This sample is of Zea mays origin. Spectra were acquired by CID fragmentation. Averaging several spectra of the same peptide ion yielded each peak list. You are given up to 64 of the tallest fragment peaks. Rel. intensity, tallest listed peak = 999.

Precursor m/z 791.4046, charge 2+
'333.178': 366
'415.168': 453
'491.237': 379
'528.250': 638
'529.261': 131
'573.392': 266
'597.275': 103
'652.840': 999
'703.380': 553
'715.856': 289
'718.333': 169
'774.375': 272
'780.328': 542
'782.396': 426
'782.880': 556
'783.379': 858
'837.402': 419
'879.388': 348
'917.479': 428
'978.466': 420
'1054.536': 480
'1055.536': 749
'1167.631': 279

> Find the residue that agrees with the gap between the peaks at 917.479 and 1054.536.
A gap of 137.057 fits histidine (H), residue mass 137.059.

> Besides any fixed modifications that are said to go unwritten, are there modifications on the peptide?
The answer is no.

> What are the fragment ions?
333.18 is y3 +DAK, 491.24 is y5 +SA, 703.38 is y7 +VI, 917.48 is y9 +DV, 1054.54 is y10 +H, 1167.63 is y11 +I, 652.84 is y12++ +H, 415.17 is b3 +YNH, 528.25 is b4 +I, 780.33 is b6 +HD, 879.39 is b7 +V, 978.47 is b8 +V, 718.33 is b13++, 782.40 is prec-H2O++, 782.88 is prec-NH3++, 529.26 is b4 iso1, 783.38 is prec-NH3++ iso1

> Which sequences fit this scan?
YNHIHDVVISADAK
ID confidence: firm
Competing matches: -

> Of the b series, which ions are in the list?
b3, b4, b6, b7, b8 and b13.

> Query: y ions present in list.
y3, y5, y7, y9, y10, y11 and y12.

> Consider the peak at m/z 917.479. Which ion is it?
The peak at m/z 917.479 comes from y9, that is, the last 9 residues (DVVISADAK), charge 1+.